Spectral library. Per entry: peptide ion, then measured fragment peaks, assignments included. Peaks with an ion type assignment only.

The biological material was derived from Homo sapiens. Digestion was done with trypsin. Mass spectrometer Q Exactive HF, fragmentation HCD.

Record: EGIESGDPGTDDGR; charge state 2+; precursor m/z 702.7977
159.077 [1] (a2), 169.061 [4] (b2-H2O), 171.113 [2] (internal-GI), 175.119 [2] (y1), 187.071 [14] (b2),
199.071 [3] (internal-ES-H2O), 215.139 [2] (internal-IE-CO), 217.081 [1] (internal-ES), 232.140 [19] (y2), 243.134 [4] (internal-IE),
272.159 [3] (a3), 282.145 [7] (b3-H2O), 300.154 [5] (b3), 312.156 [2] (internal-IES-H2O), 330.165 [2] (internal-IES),
347.167 [9] (y3), 350.157 [2] (y7-H2O^2), 359.160 [5] (y7^2), 389.129 [2] (internal-ESGD), 411.188 [2] (b4-H2O),
429.197 [1] (b4), 462.192 [3] (y4), 486.182 [2] (internal-PGTDD), 563.236 [2] (y5), 620.262 [5] (y6),
699.303 [4] (y7-H2O), 700.294 [4] (y7-NH3), 717.316 [100] (y7), 832.349 [2] (y8), 889.364 [8] (y9),
958.389 [1] (y10-H2O), 976.397 [15] (y10), 1087.431 [3] (y11-H2O), 1105.439 [10] (y11)
Chance of being right: 99%

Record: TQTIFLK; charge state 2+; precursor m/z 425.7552
147.113 [97] (y1), 202.119 [8] (a2), 212.103 [22] (b2-H2O), 213.087 [13] (b2-NH3), 230.113 [55] (b2),
242.186 [11] (y2-H2O), 260.197 [79] (y2), 313.151 [14] (b3-H2O), 331.162 [10] (b3), 344.197 [6] (internal-TIF-H2O),
362.207 [68] (internal-TIF), 366.226 [16] (y6-H2O^2), 407.265 [100] (y3), 520.350 [24] (y4), 621.397 [75] (y5),
731.444 [6] (y6-H2O), 732.428 [34] (y6-NH3), 749.450 [6] (y6)
Chance of being right: 99%

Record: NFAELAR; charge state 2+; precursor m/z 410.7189
157.133 [2] (internal-LA-CO), 158.092 [12] (y1-NH3), 173.093 [2] (internal-AE-CO), 175.119 [42] (y1), 185.128 [4] (internal-LA),
191.117 [7] (internal-FA-CO), 201.086 [14] (internal-AE), 219.112 [3] (internal-FA), 229.129 [18] (y2-NH3), 234.123 [62] (a2),
245.091 [11] (b2-NH3), 246.155 [14] (y2), 262.117 [8] (b2), 314.171 [10] (internal-AEL), 316.128 [3] (b3-NH3),
333.155 [4] (b3), 342.211 [10] (y3-NH3), 348.153 [3] (internal-FAE), 359.239 [39] (y3), 385.204 [2] (internal-AELA),
470.270 [17] (y4-H2O), 488.282 [57] (y4), 541.308 [4] (y5-H2O), 559.319 [100] (y5), 706.386 [10] (y6)
Chance of being right: 99%

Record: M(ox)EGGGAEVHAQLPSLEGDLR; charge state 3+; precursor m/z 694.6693
167.081 [11] (internal-PS-H2O), 175.119 [21] (y1), 185.092 [28] (internal-PS), 200.103 [5] (internal-AQ), 209.103 [8] (internal-HA),
213.086 [7] (b2-CH4SO), 237.134 [6] (internal-VH), 249.090 [32] (a2), 259.074 [12] (b2-H2O), 277.085 [17] (b2),
288.202 [90] (y2), 334.106 [6] (b3), 337.161 [7] (internal-HAQ), 443.736 [6] (y8^2), 450.246 [5] (internal-HAQL),
460.254 [11] (y4), 589.294 [9] (y5), 599.265 [7] (internal-PSLEGD), 668.355 [10] (y12^2), 702.379 [7] (y6),
789.409 [16] (y7), 869.434 [5] (y8-NH3), 886.461 [100] (y8), 903.462 [7] (y18^2), 999.547 [22] (y9),
1110.580 [10] (y10-NH3), 1127.607 [19] (y10), 1198.643 [34] (y11), 1335.701 [15] (y12)
Chance of being right: 99%

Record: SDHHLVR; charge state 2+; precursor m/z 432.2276
175.118 [47] (y1), 274.186 [36] (y2), 331.197 [29] (y5^2), 340.122 [32] (b3), 387.269 [50] (y3),
524.326 [100] (y4)
Chance of being right: 99%